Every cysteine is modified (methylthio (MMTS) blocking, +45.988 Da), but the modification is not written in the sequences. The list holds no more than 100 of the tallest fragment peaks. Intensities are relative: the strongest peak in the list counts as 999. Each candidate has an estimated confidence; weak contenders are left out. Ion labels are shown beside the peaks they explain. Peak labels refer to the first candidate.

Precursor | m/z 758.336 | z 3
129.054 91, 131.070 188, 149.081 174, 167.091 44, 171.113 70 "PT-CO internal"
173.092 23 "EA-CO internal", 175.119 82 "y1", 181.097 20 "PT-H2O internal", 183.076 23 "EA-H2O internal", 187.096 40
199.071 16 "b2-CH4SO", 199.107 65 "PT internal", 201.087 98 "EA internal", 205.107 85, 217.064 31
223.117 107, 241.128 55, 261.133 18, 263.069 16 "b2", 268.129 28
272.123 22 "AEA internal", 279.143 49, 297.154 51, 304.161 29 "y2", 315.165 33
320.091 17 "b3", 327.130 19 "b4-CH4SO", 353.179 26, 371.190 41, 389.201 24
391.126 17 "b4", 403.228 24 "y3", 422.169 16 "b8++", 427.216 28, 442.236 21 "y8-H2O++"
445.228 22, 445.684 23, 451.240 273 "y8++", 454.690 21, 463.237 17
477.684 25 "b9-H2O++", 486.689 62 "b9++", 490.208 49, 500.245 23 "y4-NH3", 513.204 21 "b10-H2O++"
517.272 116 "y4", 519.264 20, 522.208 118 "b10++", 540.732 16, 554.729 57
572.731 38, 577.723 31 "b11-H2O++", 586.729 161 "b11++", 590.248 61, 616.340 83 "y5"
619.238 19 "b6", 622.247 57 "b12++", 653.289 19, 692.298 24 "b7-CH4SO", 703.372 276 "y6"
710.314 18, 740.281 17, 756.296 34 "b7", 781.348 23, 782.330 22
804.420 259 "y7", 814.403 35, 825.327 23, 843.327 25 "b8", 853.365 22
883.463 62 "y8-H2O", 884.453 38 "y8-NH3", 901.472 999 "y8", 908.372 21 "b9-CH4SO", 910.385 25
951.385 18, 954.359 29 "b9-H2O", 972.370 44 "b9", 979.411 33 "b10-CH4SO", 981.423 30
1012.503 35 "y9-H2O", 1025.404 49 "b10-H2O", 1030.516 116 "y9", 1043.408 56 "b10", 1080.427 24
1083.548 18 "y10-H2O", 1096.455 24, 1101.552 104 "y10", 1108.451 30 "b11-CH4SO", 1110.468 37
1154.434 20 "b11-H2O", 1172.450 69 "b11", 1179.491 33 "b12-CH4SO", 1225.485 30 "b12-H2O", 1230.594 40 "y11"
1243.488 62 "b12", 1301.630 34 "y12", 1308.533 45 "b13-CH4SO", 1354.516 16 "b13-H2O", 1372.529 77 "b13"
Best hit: M[Oxidation]N[Deamidated]GALDHSEAEAEPTSVNVER
Match probability: 99%
Calculated mass: 2271.9914 Da | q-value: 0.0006 | Protein match: Uncharacterized protein (AXG93_4831s1400, A0A176W8N4) | Protein positions: 140-160 | Protein's organism: Marchantia polymorpha | Observed mass: 2271.986 Da | Residues whose order the peaks leave open: M1-N2, L5-D6

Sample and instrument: This sample is of Marchantia polymorpha origin. Cleavage enzyme: trypsin. Fragmentation: HCD; instrument: Orbitrap Exploris 480.